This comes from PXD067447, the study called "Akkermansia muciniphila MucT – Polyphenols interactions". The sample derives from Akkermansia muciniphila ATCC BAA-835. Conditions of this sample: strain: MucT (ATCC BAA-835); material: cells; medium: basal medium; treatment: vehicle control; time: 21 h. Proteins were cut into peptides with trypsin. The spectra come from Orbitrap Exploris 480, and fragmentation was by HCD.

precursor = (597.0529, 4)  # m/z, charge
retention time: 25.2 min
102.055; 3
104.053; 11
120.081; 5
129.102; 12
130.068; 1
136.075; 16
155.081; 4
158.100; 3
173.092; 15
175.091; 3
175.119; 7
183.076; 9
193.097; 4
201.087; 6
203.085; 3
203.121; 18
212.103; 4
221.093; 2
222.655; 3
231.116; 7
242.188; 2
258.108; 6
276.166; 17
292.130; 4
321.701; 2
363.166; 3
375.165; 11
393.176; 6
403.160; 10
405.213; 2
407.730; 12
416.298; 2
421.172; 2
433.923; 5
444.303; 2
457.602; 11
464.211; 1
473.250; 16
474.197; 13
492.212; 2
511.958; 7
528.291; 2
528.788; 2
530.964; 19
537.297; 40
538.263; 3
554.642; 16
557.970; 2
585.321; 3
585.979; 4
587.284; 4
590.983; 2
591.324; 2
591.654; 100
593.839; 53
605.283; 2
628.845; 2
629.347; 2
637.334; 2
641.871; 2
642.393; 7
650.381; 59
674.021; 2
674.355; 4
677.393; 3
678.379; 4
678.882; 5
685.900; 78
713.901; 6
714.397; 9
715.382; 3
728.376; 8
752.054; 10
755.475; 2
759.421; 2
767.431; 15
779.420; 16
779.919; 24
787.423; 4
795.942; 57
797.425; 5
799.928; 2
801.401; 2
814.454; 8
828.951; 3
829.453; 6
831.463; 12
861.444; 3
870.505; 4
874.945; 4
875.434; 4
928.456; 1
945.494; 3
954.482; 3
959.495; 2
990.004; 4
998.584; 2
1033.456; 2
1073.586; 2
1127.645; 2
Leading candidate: MAYHFRKPERGEVFVFDTR, fairly confident, 90%
PTMs: none
Chemical formula: C109H161N31O28S
Theoretical neutral mass: 2384.1848 Da
Error: -1.0 ppm
Backbone bonds with an ion: 8 of 18
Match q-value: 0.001
Neutral mass: 2384.182 Da
Order taken from the database: H4-V13, F16-D17
Explained peaks:
276.17: y2
136.08: Y immonium
104.05: M immonium
752.05: y18+++
728.38: y17+++
175.12: y1
120.08: F immonium
674.36: y16+++ 13C
874.95: b14++
102.06: E immonium
203.09: b2
175.09: a2
538.26: y4
801.40: b13++
637.33: y5
674.02: y16+++
Looks chimeric with: EAGYALIKMPSGEIRR (3+, m/z 597.66): b2 201.09, b3 258.11, b4 421.17, y3 444.30, b5 492.21, y7 814.45, y8 945.49, y9 1073.59